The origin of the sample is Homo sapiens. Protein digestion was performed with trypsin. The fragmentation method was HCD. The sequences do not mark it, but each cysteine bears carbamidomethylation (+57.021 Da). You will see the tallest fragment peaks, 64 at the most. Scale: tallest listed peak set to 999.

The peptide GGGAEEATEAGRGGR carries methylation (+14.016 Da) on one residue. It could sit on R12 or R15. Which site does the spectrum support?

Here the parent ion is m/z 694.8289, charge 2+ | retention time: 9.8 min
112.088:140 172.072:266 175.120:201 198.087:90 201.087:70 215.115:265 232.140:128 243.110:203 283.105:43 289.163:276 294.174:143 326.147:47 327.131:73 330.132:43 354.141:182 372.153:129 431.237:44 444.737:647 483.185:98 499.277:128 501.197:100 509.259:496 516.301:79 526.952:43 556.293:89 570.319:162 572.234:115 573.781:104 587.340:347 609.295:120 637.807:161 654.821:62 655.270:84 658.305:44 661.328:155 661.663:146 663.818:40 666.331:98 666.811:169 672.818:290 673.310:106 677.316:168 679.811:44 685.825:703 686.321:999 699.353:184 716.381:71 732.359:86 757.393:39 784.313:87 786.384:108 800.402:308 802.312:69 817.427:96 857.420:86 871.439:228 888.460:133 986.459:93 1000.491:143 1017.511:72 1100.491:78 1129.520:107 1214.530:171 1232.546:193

Result: site R12, GGGAEEATEAGR(+14.02)GGR. Judged by y1 at 175.120, y3 at 289.163 and b14 at 1214.530, the fit is to R12 and not to R15.

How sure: 99%
Assignments:
- 112.088: R-NH3 immonium
- 172.072: b3
- 175.120: y1
- 201.087: internal-AE
- 215.115: y2-NH3
- 232.140: y2
- 243.110: b4
- 289.163: y3
- 330.132: internal-AEE
- 354.141: b5-H2O
- 372.153: b5
- 444.737: y9(2+)
- 483.185: b6-H2O
- 499.277: y5-NH3
- 501.197: b6
- 509.259: y10(2+)
- 516.301: y5
- 570.319: y6-NH3
- 572.234: b7
- 573.781: y11(2+)
- 587.340: y6
- 609.295: y12(2+)
- 637.807: y13(2+)
- 655.270: b8-H2O
- 685.825: precursor-H2O(2+)
- 686.321: precursor-NH3(2+)
- 699.353: y7-NH3
- 716.381: y7
- 784.313: b9-H2O
- 800.402: y8-NH3
- 817.427: y8
- 871.439: y9-NH3
- 888.460: y9
- 1000.491: y10-NH3
- 1017.511: y10
- 1100.491: b12
- 1129.520: y11-NH3
- 1214.530: b14